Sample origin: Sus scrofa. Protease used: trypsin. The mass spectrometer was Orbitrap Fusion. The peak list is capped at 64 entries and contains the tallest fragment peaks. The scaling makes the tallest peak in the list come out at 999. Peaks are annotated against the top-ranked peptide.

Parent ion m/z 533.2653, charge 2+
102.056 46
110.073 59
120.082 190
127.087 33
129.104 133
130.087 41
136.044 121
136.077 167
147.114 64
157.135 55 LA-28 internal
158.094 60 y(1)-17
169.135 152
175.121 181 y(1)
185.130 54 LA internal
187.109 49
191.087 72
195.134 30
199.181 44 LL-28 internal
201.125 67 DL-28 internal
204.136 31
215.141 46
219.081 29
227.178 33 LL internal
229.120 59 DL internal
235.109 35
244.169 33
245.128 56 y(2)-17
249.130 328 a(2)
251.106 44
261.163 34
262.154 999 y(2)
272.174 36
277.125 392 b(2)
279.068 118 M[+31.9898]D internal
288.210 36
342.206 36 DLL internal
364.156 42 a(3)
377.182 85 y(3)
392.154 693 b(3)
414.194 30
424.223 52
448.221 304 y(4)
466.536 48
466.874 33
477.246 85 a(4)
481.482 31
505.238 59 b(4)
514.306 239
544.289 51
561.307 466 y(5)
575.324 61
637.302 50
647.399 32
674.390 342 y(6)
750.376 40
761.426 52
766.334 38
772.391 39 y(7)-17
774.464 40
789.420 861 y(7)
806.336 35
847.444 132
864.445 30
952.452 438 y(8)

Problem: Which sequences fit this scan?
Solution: LM[+31.9898]DLLADSR, probability 90%

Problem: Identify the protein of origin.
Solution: General vesicular transport factor p115 (A0A480JSR1), residues 175 to 183; number of other genes with the same peptide: 13.